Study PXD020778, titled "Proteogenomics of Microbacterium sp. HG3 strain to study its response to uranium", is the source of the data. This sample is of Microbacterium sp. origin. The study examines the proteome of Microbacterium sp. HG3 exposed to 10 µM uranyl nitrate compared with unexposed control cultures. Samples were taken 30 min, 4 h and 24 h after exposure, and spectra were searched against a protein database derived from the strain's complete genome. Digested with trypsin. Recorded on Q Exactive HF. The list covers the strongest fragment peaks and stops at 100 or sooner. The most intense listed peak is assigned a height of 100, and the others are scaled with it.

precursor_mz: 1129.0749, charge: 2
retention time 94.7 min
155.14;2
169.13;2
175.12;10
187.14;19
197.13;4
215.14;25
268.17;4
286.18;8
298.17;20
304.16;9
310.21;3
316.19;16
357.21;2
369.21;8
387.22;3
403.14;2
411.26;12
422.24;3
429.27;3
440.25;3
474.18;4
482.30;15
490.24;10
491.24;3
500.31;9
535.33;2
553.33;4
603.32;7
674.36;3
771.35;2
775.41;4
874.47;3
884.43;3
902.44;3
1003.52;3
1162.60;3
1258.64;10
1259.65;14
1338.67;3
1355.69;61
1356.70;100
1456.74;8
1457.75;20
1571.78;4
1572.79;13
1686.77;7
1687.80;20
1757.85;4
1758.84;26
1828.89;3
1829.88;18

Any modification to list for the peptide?
No, none.

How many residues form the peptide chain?
Peptide length = 21 residues.

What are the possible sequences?
  TLTLAADDTPPSAEVTALWER: very high, 99%

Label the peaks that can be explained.
175.12 [y(1)], 304.16 [y(2)], 490.24 [y(3)], 603.32 [y(4)], 674.36 [y(5)], 775.41 [y(6)], 874.47 [y(7)], 1003.52 [y(8)], 1258.64 [y(11)], 1355.69 [y(12)], 1456.74 [y(13)], 1571.78 [y(14)], 1828.89 [y(17)], 215.14 [b(2)], 316.19 [b(3)], 429.27 [b(4)], 500.31 [b(5)], 902.44 [b(9)], 1338.67 [y(12)-NH3], 197.13 [b(2)-H2O], 298.17 [b(3)-H2O], 411.26 [b(4)-H2O], 482.30 [b(5)-H2O], 553.33 [b(6)-H2O], 884.43 [b(9)-H2O], 187.14 [a(2)], 268.17 [int. TLA-H2O], 286.18 [int. TLA], 357.21 [int. TLAA], 403.14 [int. ADDT], 1259.65 [y(11) M+1], 1356.70 [y(12) M+1]